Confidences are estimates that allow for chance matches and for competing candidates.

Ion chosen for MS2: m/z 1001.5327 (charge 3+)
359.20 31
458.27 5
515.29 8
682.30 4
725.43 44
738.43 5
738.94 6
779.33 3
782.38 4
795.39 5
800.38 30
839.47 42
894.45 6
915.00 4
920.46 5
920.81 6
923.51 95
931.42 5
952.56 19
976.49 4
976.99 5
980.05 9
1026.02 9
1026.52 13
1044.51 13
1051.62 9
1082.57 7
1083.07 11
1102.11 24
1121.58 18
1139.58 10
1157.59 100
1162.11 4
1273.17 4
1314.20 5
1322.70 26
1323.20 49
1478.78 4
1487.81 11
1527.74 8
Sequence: ILPTEDMPFLPDGTPVDIVLNPLGVPSR
Certainty: 90%
Mods: none
Calculated mass: 3001.5834 Da
Explained intensity: 70%
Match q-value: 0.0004
Measured neutral mass: 3001.576 Da
Stretches of unproven order: I1-M7, P8-F9, P11-T14, P15-I18, P22-L23, P26-R28
Peak assignments: 359.20 is y3, 458.27 is y4, 515.29 is y5, 725.43 is y7, 839.47 is y8, 952.56 is y9, 1051.62 is y10, 738.43 is y14++, 923.51 is y18++, 980.05 is y19++, 1102.11 is y21++, 800.38 is b7, 1044.51 is b9, 1157.59 is b10, 1527.74 is b14, 915.00 is y18-NH3++, 782.38 is b7-H2O, 1139.58 is b10-H2O, 738.94 is y14++ 13C

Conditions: Proteins were digested with trypsin. Mass spectrometer LTQ Orbitrap Velos, fragmentation CID.